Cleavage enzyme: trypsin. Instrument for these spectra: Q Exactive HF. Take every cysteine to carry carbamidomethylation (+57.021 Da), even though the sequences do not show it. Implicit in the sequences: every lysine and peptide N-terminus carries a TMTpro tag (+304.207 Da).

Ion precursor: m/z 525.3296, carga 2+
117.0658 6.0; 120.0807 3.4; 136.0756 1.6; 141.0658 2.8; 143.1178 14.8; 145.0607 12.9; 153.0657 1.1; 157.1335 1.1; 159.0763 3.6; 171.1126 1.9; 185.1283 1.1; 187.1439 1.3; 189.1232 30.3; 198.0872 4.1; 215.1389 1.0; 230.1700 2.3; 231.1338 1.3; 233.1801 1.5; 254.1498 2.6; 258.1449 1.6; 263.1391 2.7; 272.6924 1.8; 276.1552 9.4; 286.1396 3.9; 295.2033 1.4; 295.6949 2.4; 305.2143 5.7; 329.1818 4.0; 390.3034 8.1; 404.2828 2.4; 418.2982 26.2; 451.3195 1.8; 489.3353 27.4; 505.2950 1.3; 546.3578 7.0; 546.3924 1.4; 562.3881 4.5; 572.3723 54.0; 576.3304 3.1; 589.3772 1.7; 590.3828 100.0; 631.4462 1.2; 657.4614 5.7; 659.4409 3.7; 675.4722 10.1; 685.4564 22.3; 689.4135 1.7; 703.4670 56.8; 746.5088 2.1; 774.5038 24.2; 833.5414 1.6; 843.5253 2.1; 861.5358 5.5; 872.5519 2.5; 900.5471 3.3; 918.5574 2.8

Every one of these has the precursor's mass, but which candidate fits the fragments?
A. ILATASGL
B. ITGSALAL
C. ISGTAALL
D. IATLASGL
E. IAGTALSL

D
Matches (b and y ions) = 7 for A, 2 for B, 2 for C, 9 for D and 4 for E.

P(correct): 0.99
Labelled peaks: 590.3828 (b3) | 703.4670 (b4) | 572.3723 (b3-H2O) | 189.1232 (y2) | 489.3353 (b2) | 418.2982 (b1) | 774.5038 (b5) | 685.4564 (b4-H2O) | 145.0607 (int(SG)) | 675.4722 (a4) | 276.1552 (y3) | 390.3034 (a1) | 117.0658 (int(SG-CO)) | 305.2143 (tag ion) | 861.5358 (b6) | 562.3881 (a3) | 329.1818 (y4-H2O) | 159.0763 (int(AS)) | 900.5471 (b7-H2O) | 141.0658 (int(AS-H2O)) | 918.5574 (b7) | 746.5088 (a5) | 843.5253 (b6-H2O) | 171.1126 (y2-H2O) | 258.1449 (y3-H2O) | 833.5414 (a6) | 187.1439 (int(TL-CO)) | 185.1283 (int(LA)) | 157.1335 (int(LA-CO)) | 215.1389 (int(TL))